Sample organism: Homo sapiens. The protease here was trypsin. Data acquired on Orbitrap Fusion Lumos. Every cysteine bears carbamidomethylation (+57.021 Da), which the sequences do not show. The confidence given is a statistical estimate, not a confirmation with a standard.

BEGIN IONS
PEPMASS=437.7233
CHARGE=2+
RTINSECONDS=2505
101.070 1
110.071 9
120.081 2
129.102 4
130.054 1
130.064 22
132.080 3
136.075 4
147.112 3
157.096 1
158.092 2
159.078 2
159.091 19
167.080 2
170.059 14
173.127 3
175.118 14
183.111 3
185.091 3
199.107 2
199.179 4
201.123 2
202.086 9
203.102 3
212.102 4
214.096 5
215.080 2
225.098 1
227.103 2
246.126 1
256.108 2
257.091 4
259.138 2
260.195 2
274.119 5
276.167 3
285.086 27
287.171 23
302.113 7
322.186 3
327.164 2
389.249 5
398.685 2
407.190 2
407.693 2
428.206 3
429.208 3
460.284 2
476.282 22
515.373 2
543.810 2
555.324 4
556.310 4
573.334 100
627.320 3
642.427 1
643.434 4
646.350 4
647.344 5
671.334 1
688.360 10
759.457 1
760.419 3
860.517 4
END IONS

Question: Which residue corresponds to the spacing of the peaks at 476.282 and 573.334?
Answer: It works out to 97.052, which fits proline (P) (residue mass 97.053).

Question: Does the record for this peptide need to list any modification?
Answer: No, none.

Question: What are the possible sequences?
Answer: WDPSLTR, probability 99%

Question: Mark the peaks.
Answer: 157.096: int PS-CO, 158.092: y1-NH3, 159.091: immonium W, 167.080: int PS-H2O, 173.127: int SL-CO, 175.118: y1, 183.111: int SL-H2O, 185.091: int PS, 201.123: int SL, 259.138: y2-NH3, 274.119: a2, 276.167: y2, 287.171: y5++, 302.113: b2, 389.249: y3, 429.208: parent-NH3++, 476.282: y4, 555.324: y5-H2O, 556.310: y5-NH3, 573.334: y5, 671.334: y6-NH3, 688.360: y6

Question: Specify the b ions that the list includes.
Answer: b2.

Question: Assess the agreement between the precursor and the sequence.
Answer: -2.8 ppm, based on a calculated m/z of 437.7245.

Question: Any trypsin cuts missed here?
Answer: No, none.

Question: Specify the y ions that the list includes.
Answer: y1, y2, y3, y4, y5 and y6.